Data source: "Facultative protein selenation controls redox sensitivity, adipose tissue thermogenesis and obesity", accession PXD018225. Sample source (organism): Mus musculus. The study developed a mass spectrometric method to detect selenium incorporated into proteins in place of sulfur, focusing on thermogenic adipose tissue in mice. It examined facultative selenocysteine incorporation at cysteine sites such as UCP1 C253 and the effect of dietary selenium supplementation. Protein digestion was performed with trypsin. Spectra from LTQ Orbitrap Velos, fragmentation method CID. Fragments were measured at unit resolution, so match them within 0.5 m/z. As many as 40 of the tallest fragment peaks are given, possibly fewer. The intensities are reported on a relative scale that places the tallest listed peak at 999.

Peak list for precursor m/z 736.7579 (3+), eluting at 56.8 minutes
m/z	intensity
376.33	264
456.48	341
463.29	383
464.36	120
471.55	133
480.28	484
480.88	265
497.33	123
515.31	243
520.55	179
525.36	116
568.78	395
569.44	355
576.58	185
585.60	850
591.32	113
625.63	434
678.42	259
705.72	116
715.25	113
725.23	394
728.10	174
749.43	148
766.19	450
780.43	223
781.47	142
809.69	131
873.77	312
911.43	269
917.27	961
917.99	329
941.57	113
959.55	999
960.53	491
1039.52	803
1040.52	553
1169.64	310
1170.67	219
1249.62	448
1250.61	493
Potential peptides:
* (tmt)-SPTPPAMQPLPLASQSK(tmt) (prob. 99%)
PTMs: a TMT 6/10/11-plex tag on the N-terminus and a TMT 6/10/11-plex tag on K17
Theoretical neutral mass: 2207.2390 Da
Precursor error: +5.8 ppm
Bond coverage: 11 of 16
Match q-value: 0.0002
Source protein: Ras association (RalGDS/AF-6) and pleckstrin homology domains 1 (Raph1, F2Z3U3)
Residues: 687-703
Organism: Mus musculus
Stretches of unproven order: S1-T3, P4-A6, P11-L12
Explained peaks:
376.33  y1
463.29  y2
464.36  y2 isotope
480.28  y7++
497.33  b3-H2O
515.31  b3
520.55  b8++
568.78  b9++
576.58  y9-H2O++
585.60  y9++
591.32  y3
625.63  b10++
678.42  y4
715.25  y11++
749.43  y5
766.19  b13++
780.43  b6
781.47  b6 isotope
809.69  b14++
873.77  b15++
911.43  b7
917.27  b16++
941.57  y7-H2O
959.55  y7
960.53  y7 isotope
1039.52  b8
1040.52  b8 isotope
1169.64  y9
1170.67  y9 isotope
1249.62  b10